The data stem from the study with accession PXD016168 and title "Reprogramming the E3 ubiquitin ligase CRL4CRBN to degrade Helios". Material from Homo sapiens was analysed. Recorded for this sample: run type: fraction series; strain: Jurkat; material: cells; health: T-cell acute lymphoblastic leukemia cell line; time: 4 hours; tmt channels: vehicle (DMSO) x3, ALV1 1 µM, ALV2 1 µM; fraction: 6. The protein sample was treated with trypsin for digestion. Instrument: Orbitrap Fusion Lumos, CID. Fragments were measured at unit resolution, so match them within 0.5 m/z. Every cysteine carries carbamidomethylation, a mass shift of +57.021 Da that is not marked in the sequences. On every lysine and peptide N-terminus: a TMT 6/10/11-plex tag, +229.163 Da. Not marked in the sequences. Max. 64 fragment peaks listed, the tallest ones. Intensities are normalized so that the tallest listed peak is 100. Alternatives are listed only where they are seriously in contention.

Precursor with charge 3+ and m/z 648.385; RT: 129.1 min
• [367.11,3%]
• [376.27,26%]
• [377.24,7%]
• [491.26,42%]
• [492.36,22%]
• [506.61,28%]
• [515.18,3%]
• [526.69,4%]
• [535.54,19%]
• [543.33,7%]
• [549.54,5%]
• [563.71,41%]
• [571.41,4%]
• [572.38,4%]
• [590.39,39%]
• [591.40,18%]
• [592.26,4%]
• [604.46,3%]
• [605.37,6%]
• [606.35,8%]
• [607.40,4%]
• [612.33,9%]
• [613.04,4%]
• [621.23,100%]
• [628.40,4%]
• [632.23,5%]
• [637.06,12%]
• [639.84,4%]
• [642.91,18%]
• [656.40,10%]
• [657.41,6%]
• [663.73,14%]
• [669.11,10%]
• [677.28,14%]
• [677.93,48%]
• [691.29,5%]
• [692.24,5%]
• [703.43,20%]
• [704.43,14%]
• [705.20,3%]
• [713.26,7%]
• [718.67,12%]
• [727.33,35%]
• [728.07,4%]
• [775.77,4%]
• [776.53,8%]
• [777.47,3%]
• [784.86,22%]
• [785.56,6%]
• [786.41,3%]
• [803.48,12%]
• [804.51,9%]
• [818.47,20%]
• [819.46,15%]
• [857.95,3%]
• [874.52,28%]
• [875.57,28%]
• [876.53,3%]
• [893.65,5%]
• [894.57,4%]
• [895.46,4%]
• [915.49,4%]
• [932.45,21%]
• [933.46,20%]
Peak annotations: 376.27 -> y1, 377.24 -> y1 iso1, 491.26 -> y2, 506.61 -> b7²⁺, 535.54 -> y7²⁺, 543.33 -> b3, 563.71 -> b8²⁺, 572.38 -> y3-H2O, 590.39 -> y3, 591.40 -> y3 iso1, 612.33 -> b9-NH3²⁺ or b9-H2O²⁺, 621.23 -> b9²⁺, 656.40 -> b4, 677.28 -> b10²⁺, 703.43 -> y4, 727.33 -> b11²⁺, 803.48 -> b5, 818.47 -> y5, 874.52 -> b6, 932.45 -> y6
Proposed peptides: {"TVILFAHNDLVDK": "very high"}
Modifications: only the fixed ones | Formula: C84[13C]8H149N19[15N]2O24 | Monoisotopic mass: 1942.1293 Da | Explained intensity: 57% | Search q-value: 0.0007 | Source protein: DNA replication licensing factor MCM4 (MCM4, P33991) | Species: Homo sapiens | Precursor neutral mass: 1942.133 Da | Stretches of unproven order: T1-I3